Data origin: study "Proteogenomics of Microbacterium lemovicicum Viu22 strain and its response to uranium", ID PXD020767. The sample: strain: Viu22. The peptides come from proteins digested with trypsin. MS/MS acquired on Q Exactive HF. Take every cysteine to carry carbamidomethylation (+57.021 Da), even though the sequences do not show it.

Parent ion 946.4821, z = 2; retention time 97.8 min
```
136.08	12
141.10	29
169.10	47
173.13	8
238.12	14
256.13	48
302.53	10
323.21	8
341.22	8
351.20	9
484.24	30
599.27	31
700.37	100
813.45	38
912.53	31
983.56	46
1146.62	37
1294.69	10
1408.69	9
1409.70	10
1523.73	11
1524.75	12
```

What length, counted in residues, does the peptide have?
19 residues long.

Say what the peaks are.
- 700.37: y8
- 813.45: y9 +I
- 912.53: y10 +V
- 983.56: y11 +A
- 1146.62: y12 +Y
- 1523.73: y15 +DDF
- 169.10: b2 +PA
- 256.13: b3 +S
- 484.24: b5 +LD
- 599.27: b6 +D
- 238.12: b3-H2O
- 351.20: b4-H2O
- 141.10: a2
- 136.08: imm(Y)

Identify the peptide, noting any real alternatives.
1) PASLDDFYAVIPAGGVGSR, 99%

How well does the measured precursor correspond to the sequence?
The computed m/z is 946.4811; the error is therefore +1.1 ppm.

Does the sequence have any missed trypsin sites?
No, none.

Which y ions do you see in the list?
y8, y9, y10, y11, y12 and y15.